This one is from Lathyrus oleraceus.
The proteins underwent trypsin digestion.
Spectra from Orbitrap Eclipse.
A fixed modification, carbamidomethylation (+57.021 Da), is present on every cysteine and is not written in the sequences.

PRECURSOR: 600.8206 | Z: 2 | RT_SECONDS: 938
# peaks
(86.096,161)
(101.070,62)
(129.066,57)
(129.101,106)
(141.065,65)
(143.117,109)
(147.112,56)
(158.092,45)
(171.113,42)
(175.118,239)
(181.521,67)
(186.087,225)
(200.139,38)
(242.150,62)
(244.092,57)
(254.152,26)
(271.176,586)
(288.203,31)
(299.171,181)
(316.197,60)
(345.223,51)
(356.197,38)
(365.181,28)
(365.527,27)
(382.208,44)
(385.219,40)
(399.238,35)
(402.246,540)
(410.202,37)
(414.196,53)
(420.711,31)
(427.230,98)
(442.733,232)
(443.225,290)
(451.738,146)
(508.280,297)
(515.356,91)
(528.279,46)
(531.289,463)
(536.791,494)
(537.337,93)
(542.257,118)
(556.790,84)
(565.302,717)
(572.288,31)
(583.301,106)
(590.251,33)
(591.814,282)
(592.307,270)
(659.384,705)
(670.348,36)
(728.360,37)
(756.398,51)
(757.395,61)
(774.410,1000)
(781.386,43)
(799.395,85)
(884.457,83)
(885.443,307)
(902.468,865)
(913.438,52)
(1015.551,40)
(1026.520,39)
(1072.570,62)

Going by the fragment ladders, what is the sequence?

In neutral form, the 2+ precursor at m/z 600.8206 has a mass of 1199.627 Da.

y ladder, starting at 19.018 for water plus a proton, read from the C-terminus:
y1 175.118: +156.100 = R
y2 288.203: +113.085 = L/I
y3 345.223: +57.020 = G
y4 402.246: +57.023 = G
y5 531.289: +129.043 = E
y6 659.384: +128.095 = K
y7 774.410: +115.026 = D
y8 902.468: +128.058 = Q
y9 1015.551: +113.083 = L/I
y10 1072.570: +57.019 = G
Subtracting the last y ion from MH+: 128.06 = a gap (could be Q, or A + G, in either order)

Series: b; read from: N-terminus; start: a proton (1.007):
b? 129.066: +128.059 = a gap (could be Q, or A + G, in either order)
b? 186.087: +57.021 = G
b? 299.171: +113.084 = L/I
b? 427.230: +128.059 = Q
b? 542.257: +115.027 = D
b? 670.348: +128.091 = K
b? 799.395: +129.047 = E
b? 913.438: +114.043 = possibly N, or G + G
b? 1026.520: +113.082 = L/I
From the end of the b ladder to the whole peptide (MH+, less water): 156.10 = R

These steps get as far as [gap 128.059]GLQDKEGGLR, leaving the gaps open. L stands for leucine or isoleucine, which have the same mass.

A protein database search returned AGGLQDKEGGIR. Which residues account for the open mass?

- AG: calculated 128.059, observed 128.059
Total: 1199.626 Da calculated, 1199.627 Da from the precursor.

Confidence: confident
What each peak is:
* 774.410 = y7
* 902.468 = y8
* 565.302 = y11^2
* 659.384 = y6
* 271.176 = y2-NH3
* 402.246 = y4
* 536.791 = y10^2
* 531.289 = y5
* 885.443 = y8-NH3
* 508.280 = y9^2
* 443.225 = y8-NH3^2
* 591.814 = parent-H2O^2
* 592.307 = parent-NH3^2
* 175.118 = y1
* 442.733 = y8-H2O^2
* 186.087 = b3
* 299.171 = b4
* 86.096 = Imm-L/I
* 451.738 = y8^2
* 542.257 = b6
* 143.117 = int. GL-CO
* 427.230 = b5
* 799.395 = b8
* 556.790 = y11-NH3^2
* 884.457 = y8-H2O
* 1072.570 = y10
* 242.150 = int. LQ
* 101.070 = a2
* 244.092 = int. QD
* 129.066 = b2
* 414.196 = int. GLQD
* 913.438 = b10
* 345.223 = y3
* 756.398 = y7-H2O
* 528.279 = y10-NH3^2
* 158.092 = a3
* 781.386 = b8-H2O
* 171.113 = int. GL
* 1015.551 = y9
* 385.219 = y4-NH3
* 1026.520 = b11
* 410.202 = b5-NH3
* 670.348 = b7
* 399.238 = a5
* 288.203 = y2